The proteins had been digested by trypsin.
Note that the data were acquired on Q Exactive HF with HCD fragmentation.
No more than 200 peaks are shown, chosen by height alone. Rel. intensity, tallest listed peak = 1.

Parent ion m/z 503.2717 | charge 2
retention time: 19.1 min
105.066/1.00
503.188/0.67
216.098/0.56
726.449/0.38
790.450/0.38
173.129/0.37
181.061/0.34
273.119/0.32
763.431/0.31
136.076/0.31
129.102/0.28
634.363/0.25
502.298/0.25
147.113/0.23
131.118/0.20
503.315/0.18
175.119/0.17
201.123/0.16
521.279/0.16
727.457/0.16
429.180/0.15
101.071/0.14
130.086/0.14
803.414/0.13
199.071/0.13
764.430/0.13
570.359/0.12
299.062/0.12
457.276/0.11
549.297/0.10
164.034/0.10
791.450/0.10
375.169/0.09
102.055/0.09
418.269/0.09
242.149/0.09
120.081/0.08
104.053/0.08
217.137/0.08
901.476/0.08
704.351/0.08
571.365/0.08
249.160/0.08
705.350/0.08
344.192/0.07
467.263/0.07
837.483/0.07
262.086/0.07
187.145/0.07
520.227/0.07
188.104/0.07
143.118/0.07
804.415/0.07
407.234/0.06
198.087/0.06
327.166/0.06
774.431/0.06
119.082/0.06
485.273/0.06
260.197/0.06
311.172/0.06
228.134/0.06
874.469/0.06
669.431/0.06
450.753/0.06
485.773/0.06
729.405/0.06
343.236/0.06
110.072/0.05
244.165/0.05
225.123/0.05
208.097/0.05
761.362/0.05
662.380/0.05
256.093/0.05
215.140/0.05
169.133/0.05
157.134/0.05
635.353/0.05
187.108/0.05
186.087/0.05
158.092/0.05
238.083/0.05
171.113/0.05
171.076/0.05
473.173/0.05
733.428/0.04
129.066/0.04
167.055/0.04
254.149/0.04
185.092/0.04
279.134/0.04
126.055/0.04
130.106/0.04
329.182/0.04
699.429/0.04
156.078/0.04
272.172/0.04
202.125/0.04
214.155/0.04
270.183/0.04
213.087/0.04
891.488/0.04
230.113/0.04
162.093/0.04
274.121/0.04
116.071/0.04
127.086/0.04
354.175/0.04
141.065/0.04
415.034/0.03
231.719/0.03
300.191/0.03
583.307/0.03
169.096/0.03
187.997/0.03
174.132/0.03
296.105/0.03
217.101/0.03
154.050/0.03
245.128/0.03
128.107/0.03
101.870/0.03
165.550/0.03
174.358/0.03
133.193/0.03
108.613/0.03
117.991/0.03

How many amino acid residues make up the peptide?
Residue count: 9.

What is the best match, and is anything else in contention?
SQGVINM[+15.9949]IK - 0.99

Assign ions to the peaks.
immonium Q: 101.071
immonium M: 104.053
y1-H2O: 129.102
y1-NH3: 130.086
y1-H2O+i: 130.106
y1: 147.113
a2: 188.104
b2-H2O: 198.087
b2-NH3: 199.071
b2: 216.098
b2+i: 217.101
a3: 245.128
b3-NH3: 256.093
y2: 260.197
internal GVI: 270.183
b3: 273.119
b3+i: 274.121
y3-CH4SO: 343.236
b4-H2O: 354.175
internal INM[+15.9949]: 375.169
y3: 407.234
a5: 457.276
b5-H2O: 467.263
b5: 485.273
y4: 521.279
y5-CH4SO: 570.359
y5-CH4SO+i: 571.365
y5: 634.363
y6-CH4SO: 669.431
y7-CH4SO: 726.449
y7-CH4SO+i: 727.457
y6: 733.428
y7: 790.450
y7+i: 791.450
y8-NH3: 901.476